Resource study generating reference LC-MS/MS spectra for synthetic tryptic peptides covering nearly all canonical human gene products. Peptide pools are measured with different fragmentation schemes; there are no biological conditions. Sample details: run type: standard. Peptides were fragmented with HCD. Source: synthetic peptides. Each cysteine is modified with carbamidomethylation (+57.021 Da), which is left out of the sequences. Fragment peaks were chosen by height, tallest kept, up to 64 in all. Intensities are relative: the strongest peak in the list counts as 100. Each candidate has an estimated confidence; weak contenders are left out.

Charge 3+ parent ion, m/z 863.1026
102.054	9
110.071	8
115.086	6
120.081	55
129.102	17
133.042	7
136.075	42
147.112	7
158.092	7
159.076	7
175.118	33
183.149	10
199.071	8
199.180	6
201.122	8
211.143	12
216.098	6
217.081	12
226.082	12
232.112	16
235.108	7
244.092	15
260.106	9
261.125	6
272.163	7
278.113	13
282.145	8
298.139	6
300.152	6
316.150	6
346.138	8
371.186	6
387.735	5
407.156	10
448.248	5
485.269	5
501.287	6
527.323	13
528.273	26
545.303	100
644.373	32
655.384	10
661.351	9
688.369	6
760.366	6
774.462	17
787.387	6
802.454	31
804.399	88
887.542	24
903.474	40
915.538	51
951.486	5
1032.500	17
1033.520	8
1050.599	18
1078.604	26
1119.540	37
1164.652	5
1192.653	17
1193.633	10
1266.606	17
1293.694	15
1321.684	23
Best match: SAIVRQFLYNEFSEVCVPTTAR 99%
Calculated mass: 2586.2901 Da
Mass error: -1.6 ppm
Matched intensity: 86%
Observed mass: 2586.286 Da
Fragment ions:
102.054	9 imm. E
110.071	8 ?
115.086	6 ?
120.081	55 imm. F
129.102	17 ?
133.042	7 imm. C(cam)
136.075	42 imm. Y
147.112	7 ?
158.092	7 y1-NH3
159.076	7 b2
175.118	33 y1
183.149	10 ?
199.071	8 internal SE-H2O
199.180	6 ?
201.122	8 ?
211.143	12 ?
216.098	6 internal NE-CO
217.081	12 internal SE
226.082	12 internal NE-H2O
232.112	16 internal VC-CO
235.108	7 internal FS
244.092	15 internal NE
260.106	9 internal VC
261.125	6 ?
272.163	7 b3
278.113	13 internal YN
282.145	8 internal PTT-H2O
298.139	6 internal SEV-H2O
300.152	6 internal PTT
316.150	6 internal SEV
346.138	8 ?
371.186	6 ?
387.735	5 ?
407.156	10 internal YNE
448.248	5 y4
485.269	5 ?
501.287	6 ?
527.323	13 b5
528.273	26 y5-NH3
545.303	100 y5
644.373	32 y6
655.384	10 b6
661.351	9 b11++
688.369	6 ?
760.366	6 ?
774.462	17 a7
787.387	6 y7-NH3
802.454	31 b7
804.399	88 y7
887.542	24 a8
903.474	40 y8
915.538	51 b8
951.486	5 ?
1032.500	17 y9
1033.520	8 ?
1050.599	18 a9
1078.604	26 b9
1119.540	37 y10
1164.652	5 a10
1192.653	17 b10
1193.633	10 ?
1266.606	17 y11
1293.694	15 a11
1321.684	23 b11